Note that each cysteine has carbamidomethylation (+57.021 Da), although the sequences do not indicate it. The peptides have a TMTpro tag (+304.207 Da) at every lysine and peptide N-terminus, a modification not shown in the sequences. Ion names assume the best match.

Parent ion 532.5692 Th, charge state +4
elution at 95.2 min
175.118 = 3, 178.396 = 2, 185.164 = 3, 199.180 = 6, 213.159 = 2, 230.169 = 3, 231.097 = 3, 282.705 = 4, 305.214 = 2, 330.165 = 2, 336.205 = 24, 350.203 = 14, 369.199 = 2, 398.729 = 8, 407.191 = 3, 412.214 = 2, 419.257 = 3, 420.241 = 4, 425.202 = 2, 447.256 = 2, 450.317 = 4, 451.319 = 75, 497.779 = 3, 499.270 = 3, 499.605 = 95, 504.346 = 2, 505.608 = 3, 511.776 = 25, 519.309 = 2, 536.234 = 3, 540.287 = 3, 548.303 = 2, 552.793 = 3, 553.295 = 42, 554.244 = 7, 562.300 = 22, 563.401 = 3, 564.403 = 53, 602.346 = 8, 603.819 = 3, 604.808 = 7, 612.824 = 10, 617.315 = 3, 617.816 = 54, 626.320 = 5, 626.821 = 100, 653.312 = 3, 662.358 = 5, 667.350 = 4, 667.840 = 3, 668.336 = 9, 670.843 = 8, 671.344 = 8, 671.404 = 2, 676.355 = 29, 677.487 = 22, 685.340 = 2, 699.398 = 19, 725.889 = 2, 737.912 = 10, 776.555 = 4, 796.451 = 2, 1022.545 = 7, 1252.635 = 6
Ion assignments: 451.319 y1 +K, 564.403 y2 +I, 282.705 y2++, 677.487 y3 +L, 776.555 y4 +V, 420.241 b1 +D, 519.309 b2 +V, 602.346 b3 +T(-h2o), 699.398 b4 +P, 796.451 b5 +P, 1022.545 b7 +PE, 1252.635 b9 +TE, 671.404 a4, 330.165 internal TEV, 425.202 internal PPET, 554.244 internal PPETE, 653.312 internal PPETEV, 305.214 whole tag
Suggested sequence: DVT(-h2o)PPPETEVVLIK
Assignment confidence: 90%
Modified residues: dehydration on T3 | Protein match: Microtubule-associated protein 4 (MAP4, P27816) | Protein positions: 519-532 | Precursor neutral mass: 2126.248 Da

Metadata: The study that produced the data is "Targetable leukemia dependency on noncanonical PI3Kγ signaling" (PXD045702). The sample was prepared from Homo sapiens. Sample conditions: extract: phosphopeptide enrichment (Fe-NTA). The proteins underwent trypsin digestion. MS instrument: Orbitrap Fusion Lumos | fragmentation: HCD.